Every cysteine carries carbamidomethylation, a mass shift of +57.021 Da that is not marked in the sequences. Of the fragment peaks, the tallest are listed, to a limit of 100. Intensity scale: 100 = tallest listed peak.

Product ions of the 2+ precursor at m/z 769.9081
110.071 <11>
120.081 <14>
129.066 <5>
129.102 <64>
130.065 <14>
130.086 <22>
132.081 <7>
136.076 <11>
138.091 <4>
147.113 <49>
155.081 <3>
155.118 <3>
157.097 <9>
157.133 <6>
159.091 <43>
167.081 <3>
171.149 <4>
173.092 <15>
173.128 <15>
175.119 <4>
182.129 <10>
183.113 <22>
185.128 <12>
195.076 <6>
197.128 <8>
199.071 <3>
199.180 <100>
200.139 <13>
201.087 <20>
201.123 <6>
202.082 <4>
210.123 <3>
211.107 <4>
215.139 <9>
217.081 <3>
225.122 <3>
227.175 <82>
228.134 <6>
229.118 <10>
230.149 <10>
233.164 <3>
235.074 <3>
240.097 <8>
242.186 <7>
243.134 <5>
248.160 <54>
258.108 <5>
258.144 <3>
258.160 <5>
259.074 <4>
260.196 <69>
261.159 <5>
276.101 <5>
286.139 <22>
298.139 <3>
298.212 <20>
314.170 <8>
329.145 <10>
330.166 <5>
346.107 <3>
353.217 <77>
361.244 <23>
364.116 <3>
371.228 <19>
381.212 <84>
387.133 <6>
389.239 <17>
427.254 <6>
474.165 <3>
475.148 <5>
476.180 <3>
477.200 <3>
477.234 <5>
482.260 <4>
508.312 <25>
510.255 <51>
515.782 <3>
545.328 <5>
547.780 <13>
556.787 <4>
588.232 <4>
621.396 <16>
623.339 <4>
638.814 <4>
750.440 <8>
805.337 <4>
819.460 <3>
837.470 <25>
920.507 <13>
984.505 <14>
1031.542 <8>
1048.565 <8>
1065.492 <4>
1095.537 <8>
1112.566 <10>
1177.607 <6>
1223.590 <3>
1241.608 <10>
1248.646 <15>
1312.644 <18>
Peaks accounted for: 120.081 is F immonium, 129.102 is y1-18, 130.086 is y1-17, 147.113 is y1, 199.180 is a2, 227.175 is b2, 230.149 is y2-18, 248.160 is y2, 298.212 is b3, 314.170 is LAE internal, 329.145 is AEQ internal, 330.166 is SEL internal, 346.107 is M(ox)SE-18 internal, 361.244 is y3, 364.116 is M(ox)SE internal, 427.254 is b4, 476.180 is AEQM(ox) internal, 477.200 is M(ox)SEL internal, 477.234 is SELF internal, 508.312 is y4, 547.780 is y9-18(2+), 556.787 is y9(2+), 621.396 is y5, 750.440 is y6, 819.460 is y7-18, 837.470 is y7, 920.507 is y8-64, 984.505 is y8, 1048.565 is y9-64, 1095.537 is y9-17, 1112.566 is y9, 1177.607 is y10-64, 1223.590 is y10-18, 1241.608 is y10, 1248.646 is y11-64, 1312.644 is y11
Peptide: LLAEQM(ox)SELFITK (confidence 0.99)
Mods: oxidation on M6
Precursor mass error: -2.9 ppm
Cleavages seen: 11 of 12
Species: Coprothermobacter proteolyticus
Observed mass: 1537.802 Da

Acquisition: Conditions of this sample: organism: SEM1b microbial consortium (Ruminiclostridium thermocellum, Coprothermobacter proteolyticus, Methanothermobacter thermautotrophicus and others); material: cells from culture; medium: spruce cellulose medium; time: 18 h. The peptides come from proteins digested with trypsin. Spectra were acquired by HCD fragmentation; the instrument was Q Exactive.